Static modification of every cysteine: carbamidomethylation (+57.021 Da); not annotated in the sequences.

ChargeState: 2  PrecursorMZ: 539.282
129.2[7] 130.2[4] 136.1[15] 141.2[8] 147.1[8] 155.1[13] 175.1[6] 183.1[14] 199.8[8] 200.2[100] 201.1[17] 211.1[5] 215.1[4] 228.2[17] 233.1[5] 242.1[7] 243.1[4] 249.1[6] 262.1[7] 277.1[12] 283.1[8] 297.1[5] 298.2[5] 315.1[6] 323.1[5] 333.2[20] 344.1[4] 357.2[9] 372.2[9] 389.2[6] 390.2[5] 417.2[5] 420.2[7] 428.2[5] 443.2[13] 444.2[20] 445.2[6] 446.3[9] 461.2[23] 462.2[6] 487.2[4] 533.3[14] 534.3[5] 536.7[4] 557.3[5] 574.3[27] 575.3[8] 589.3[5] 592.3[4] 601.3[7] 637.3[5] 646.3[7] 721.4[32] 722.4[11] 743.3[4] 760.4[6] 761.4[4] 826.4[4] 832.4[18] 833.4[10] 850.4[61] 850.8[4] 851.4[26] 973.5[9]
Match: NIEFIQADK (99%)
Monoisotopic mass: 1076.5502 Da
Matched intensity: 57%
Cleavages seen: 7 of 8
Protein: Uncharacterized protein (Tery_3158, Q10ZN8)
Species: Trichodesmium erythraeum
Order not shown by the fragments: N1-I2
Annotated peaks:
  147.1 y(1)
  200.2 a(2)
  211.1 b(2)-NH3
  228.2 b(2)
  262.1 y(2)
  315.1 y(3)-H2O
  333.2 y(3)
  357.2 b(3)
  443.2 y(4)-H2O
  444.2 y(4)-NH3
  445.2 y(4)-NH3 13C
  461.2 y(4)
  462.2 y(4) 13C
  487.2 b(4)-NH3
  557.3 y(5)-NH3
  574.3 y(5)
  575.3 y(5) 13C
  589.3 a(5)
  721.4 y(6)
  722.4 y(6) 13C
  832.4 y(7)-H2O
  850.4 y(7)

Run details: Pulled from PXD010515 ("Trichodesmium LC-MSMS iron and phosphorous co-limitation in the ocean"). The sample comes from Trichodesmium erythraeum IMS101. The sample: strain: IMS101. Proteins were cut into peptides with trypsin. Analysis was carried out on Orbitrap Fusion. Low-resolution MS/MS; allow 0.5 m/z on fragment masses.